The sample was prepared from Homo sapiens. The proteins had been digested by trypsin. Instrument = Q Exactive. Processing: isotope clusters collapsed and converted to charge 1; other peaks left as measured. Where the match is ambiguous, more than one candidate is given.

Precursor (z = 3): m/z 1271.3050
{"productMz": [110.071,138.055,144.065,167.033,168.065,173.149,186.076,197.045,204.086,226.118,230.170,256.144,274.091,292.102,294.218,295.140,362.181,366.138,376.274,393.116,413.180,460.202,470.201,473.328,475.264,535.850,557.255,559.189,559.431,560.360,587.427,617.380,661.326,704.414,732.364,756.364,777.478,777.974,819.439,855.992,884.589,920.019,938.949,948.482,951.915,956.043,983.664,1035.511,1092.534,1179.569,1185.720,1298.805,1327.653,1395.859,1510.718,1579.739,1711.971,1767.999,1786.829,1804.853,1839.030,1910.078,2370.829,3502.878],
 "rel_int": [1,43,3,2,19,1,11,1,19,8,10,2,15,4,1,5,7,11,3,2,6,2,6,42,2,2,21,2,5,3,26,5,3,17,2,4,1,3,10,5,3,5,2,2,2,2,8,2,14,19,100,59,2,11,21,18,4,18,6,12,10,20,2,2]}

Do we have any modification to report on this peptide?
Yes, a TMT 6/10/11-plex tag on the N-terminus, a TMT 6/10/11-plex tag on K1, phosphorylation on S17 and a TMT 6/10/11-plex tag on K30.

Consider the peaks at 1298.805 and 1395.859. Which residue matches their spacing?
Taking the difference yields 97.054, in agreement with proline (P), residue mass 97.053.

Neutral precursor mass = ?
A neutral mass of 3810.893 Da follows from (m/z − 1.00728) × 3.

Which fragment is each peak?
376.27 y1 +K(+229.16)
473.33 y2 +P
560.36 y3 +S
617.38 y4 +G
704.41 y5 +S
819.44 y6 +D
948.48 y7 +E
1035.51 y8 +S
1092.53 y9 +G
1179.57 y10 +S
1510.72 y13 +PSF
951.92 y16++ +PQS(+79.97)
587.43 b1 +(+229.16)-K(+229.16)
294.22 b1++
884.59 b4 +PSL
983.66 b5 +V
535.85 b6++ +S
1185.72 b7 +D
1298.81 b8 +L
1395.86 b9 +P
855.99 b11++ +WE
1768.00 b12 +G
1839.03 b13 +A
920.02 b13++
1910.08 b14 +A
1579.74 y14-H3PO4
1804.85 y16-H3PO4
559.43 a1
226.12 internal PQ
393.12 internal PQS(+79.97)
413.18 internal PWE
470.20 internal PWEG
230.17 cleaved tag

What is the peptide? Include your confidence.
(+229.16)-K(+229.16)PSLVSDLPWEGAAPQS(+79.97)PSFSGSEDSGSPK(+229.16)
Match probability: 98%

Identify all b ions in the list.
b1, b4, b5, b6, b7, b8, b9, b11, b12, b13 and b14.

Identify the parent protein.
Beta-2-syntrophin (SNTB2, Q13425), residues 206 to 235.

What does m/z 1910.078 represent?
The peak at m/z 1910.078 is b14: the first 14 residues (KPSLVSDLPWEGAA), charge 1+.